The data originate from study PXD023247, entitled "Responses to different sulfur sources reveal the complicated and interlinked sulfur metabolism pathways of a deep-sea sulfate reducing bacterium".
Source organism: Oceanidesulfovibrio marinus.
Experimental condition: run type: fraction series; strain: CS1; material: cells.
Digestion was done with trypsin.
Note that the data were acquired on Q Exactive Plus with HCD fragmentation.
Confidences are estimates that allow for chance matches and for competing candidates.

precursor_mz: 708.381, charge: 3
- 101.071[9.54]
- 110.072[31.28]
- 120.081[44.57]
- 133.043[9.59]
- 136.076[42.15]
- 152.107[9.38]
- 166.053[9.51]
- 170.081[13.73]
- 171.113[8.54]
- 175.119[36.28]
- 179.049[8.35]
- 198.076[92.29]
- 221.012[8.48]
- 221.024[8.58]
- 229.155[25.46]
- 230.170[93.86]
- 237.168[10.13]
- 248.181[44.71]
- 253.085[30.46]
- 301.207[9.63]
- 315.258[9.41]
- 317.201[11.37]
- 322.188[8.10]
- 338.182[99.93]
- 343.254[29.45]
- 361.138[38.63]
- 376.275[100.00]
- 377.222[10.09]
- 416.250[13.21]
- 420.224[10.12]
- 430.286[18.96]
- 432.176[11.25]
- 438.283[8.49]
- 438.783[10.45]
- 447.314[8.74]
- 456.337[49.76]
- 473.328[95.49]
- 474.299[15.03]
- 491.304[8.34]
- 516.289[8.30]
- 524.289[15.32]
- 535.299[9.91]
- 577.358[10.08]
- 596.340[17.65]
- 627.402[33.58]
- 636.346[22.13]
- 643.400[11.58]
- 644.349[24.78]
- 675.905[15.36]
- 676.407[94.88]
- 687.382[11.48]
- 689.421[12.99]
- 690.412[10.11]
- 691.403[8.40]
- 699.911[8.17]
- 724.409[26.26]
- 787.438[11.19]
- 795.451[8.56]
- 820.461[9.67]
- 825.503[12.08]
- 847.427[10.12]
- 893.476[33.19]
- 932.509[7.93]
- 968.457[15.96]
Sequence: [TMT6plex]-LLGNPTGGDSFQSM[Oxidation]PK[TMT6plex] (good)
Modified residues: a TMT 6/10/11-plex tag on the N-terminus, oxidation on M14 and a TMT 6/10/11-plex tag on K16 | Explained intensity: 32% | Protein match: Trypsin-like peptidase domain-containing protein (DQK91_21055, A0A6P1ZCA3) | Organism: Oceanidesulfovibrio marinus | Neutral mass: 2122.121 Da | Order taken from the database: G3-N4, P5-T6, G7-M14
What each peak is:
y1	376.275
y2	473.328
intact tag	230.170
b2	456.337
Imm-F	120.081
b4	627.402
b1	343.254
b6	825.503
y4-CH4SO	643.400
y2++	237.168
Imm-Q	101.071
a1	315.258